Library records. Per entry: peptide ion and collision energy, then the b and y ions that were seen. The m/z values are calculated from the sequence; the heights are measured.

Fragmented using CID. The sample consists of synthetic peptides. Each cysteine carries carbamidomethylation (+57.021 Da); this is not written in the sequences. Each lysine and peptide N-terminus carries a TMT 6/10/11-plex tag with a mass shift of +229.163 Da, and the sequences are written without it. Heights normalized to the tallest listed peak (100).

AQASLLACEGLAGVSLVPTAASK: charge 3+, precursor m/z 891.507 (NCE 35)
301.207	2	b1
376.276	9	y1
429.266	2	b2
451.779	2	y7^2
463.308	8	y2
500.303	2	b3
534.345	7	y3
587.335	4	b4
601.371	2	y10^2
605.382	3	y4
629.882	3	y11^2
665.401	2	y12^2
700.419	2	b5
706.430	3	y5
750.453	2	y14^2
803.482	100	y6
813.503	8	b6
814.975	4	y15^2
884.540	4	b7
902.551	33	y7
930.509	2	y17^2
987.051	2	y18^2
1015.635	9	y8
1043.593	4	y19^2
1087.109	1	y20^2
1102.667	13	y9
1173.614	2	b9
1201.735	2	y10
1258.757	18	y11
1343.719	1	b11
1414.756	2	b12
1471.778	1	b13
1570.846	2	b14

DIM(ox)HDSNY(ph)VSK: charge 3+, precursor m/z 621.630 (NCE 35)
232.158	1	y2^2
345.197	20	b1
371.691	7	b4^2
376.276	63	y1
403.207	2	y4^2
429.205	53	b5^2
458.281	15	b2
460.228	10	y5^2
463.308	78	y2
472.721	100	b6^2
503.744	20	y6^2
529.742	55	b7^2
561.258	16	y7^2
562.376	66	y3
605.317	43	b3
629.787	23	y8^2
651.257	96	b8^2
700.791	52	b9^2
703.305	9	y9^2
742.376	14	b4
744.307	16	b10^2
759.847	11	y10^2
805.406	23	y4
857.402	13	b5
919.449	11	y5
944.435	3	b6
1006.481	17	y6
1121.508	2	y7
1258.567	2	y8

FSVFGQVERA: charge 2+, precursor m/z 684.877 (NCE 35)
246.156	23	y2
375.199	6	y3
377.239	39	b1
464.271	47	b2
474.267	9	y4
563.339	72	b3
602.326	4	y5
640.353	91	b9^2
659.347	40	y6
710.407	60	b4
767.429	21	b5
806.416	73	y7
895.488	88	b6
905.484	35	y8
992.516	100	y9
994.556	51	b7
1123.599	54	b8

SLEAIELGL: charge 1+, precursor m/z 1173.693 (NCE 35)
430.286	3	b2
559.329	20	b3
630.366	33	b4
743.450	41	b5
744.414	2	y7
872.493	95	b6
985.577	100	b7
1042.598	45	b8

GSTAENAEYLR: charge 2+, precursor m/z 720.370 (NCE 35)
287.192	6	b1
288.203	2	y2
374.224	7	b2
447.719	3	y7^2
451.266	46	y3
475.271	7	b3
546.308	16	b4
580.309	5	y4
651.346	7	y5
675.351	41	b5
765.389	39	y6
789.394	19	b6
860.431	20	b7
894.432	11	y7
965.469	14	y8
989.474	100	b8
1066.516	15	y9
1152.537	35	b9
1153.548	21	y10
1265.621	29	b10

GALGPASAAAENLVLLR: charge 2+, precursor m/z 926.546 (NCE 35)
287.192	17	b1
288.203	3	y2
358.229	40	b2
401.287	4	y3
471.313	56	b3
500.355	7	y4
528.334	52	b4
535.322	5	y10^2
578.838	2	y11^2
613.440	8	y5
614.356	3	y12^2
625.387	5	b5
662.883	3	y13^2
691.394	2	y14^2
696.424	28	b6
727.482	38	y6
747.936	2	y15^2
783.456	35	b7
854.493	42	b8
856.525	13	y7
927.562	1	y8
996.568	18	b10
998.599	39	y9
1069.636	27	y10
1125.610	30	b11
1156.668	36	y11
1227.706	6	y12
1239.653	11	b12
1324.758	75	y13
1352.737	11	b13
1381.780	100	y14
1451.806	13	b14
1494.864	30	y15
1564.890	8	b15
1565.901	9	y16
1677.974	13	b16

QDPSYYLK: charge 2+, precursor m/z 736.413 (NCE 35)
358.229	8	b1
376.276	7	y1
473.256	75	b2
489.360	4	y2
652.423	5	y3
657.341	2	b4
815.486	3	y4
820.404	3	b5
902.518	2	y5
983.467	5	b6
999.571	100	y6
1096.551	6	b7
1114.598	9	y7

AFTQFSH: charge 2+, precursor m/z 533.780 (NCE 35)
156.077	17	y1
243.109	21	y2
301.207	5	b1
390.177	10	y3
448.276	10	b2
518.236	14	y4
549.323	10	b3
619.283	4	y5
677.382	53	b4
766.352	3	y6
824.450	63	b5
911.482	100	b6

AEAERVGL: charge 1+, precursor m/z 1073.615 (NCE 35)
301.207	2	b1
430.250	22	b2
444.293	54	y4
501.287	18	b3
573.336	4	y5
630.330	37	b4
644.373	100	y6
773.415	9	y7
786.431	65	b5
885.499	17	b6
942.521	29	b7

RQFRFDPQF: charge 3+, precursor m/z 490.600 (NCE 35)
391.198	22	y3
409.253	1	b4^2
540.301	100	b6^2
653.293	7	y5